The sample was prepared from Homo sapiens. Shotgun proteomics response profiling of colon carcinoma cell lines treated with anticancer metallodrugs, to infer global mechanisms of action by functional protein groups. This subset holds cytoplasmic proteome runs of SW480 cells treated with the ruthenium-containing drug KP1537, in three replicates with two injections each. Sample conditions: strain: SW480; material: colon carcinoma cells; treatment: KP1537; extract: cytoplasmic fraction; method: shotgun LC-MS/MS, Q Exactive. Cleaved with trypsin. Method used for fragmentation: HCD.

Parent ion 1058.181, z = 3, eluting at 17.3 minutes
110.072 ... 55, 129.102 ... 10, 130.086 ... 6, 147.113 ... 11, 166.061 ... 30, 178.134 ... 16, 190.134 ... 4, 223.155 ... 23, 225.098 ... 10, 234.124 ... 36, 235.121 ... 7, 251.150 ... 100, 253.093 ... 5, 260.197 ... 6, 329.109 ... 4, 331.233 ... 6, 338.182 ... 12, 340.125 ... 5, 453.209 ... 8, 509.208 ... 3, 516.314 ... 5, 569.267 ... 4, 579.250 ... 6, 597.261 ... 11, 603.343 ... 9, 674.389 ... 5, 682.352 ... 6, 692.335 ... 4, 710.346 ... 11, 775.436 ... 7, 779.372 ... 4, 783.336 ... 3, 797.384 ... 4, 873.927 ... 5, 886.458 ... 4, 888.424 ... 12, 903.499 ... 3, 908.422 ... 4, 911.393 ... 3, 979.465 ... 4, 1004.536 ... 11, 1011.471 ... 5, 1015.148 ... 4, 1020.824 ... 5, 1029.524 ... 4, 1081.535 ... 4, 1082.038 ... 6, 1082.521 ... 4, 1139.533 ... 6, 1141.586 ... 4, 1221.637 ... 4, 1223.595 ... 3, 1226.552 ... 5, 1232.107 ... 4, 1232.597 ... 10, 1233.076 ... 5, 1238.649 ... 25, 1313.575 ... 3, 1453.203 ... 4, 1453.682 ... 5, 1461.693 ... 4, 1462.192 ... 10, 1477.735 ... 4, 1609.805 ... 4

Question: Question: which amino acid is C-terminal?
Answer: Lysine, K.

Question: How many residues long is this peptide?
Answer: The peptide is 30 residues long.

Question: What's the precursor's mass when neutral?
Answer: By the relation M = (m/z − 1.00728) × 3, M is 3171.521 Da.

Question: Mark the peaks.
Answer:
110.072,imm. H
129.102,y1-H2O
130.086,y1-NH3
147.113,y1
223.155,a2
225.098,int. HS
235.121,int. PH
251.150,b2
253.093,int. HD
260.197,y2
331.233,y3
338.182,b3
340.125,int. HSD
453.209,b4
509.208,int. HDQQ
516.314,y5
569.267,a6
579.250,b6-H2O
597.261,b6
603.343,y6
674.389,y7
682.352,a7
692.335,b7-H2O
710.346,b7
775.436,y8
779.372,b8-H2O
797.384,b8
873.927,y16²⁺
886.458,y9-NH3
903.499,y9
1004.536,y10
1011.471,b10
1081.535,y20²⁺
1082.038,y20²⁺+i
1141.586,y11
1221.637,y12-NH3
1223.595,y23-NH3²⁺
1226.552,b12
1232.107,y23²⁺
1238.649,y12
1461.693,y28²⁺
1462.192,y28²⁺+i
1477.735,y14-NH3
1609.805,y15

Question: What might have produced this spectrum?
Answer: LHSDSGISVDSQSLHDQQPHTQTASGQALK - 99%

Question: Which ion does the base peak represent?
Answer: The peak at m/z 251.150 is assigned to b2, which represents the first 2 residues (LH), charge 1+.

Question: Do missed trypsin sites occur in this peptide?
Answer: Zero.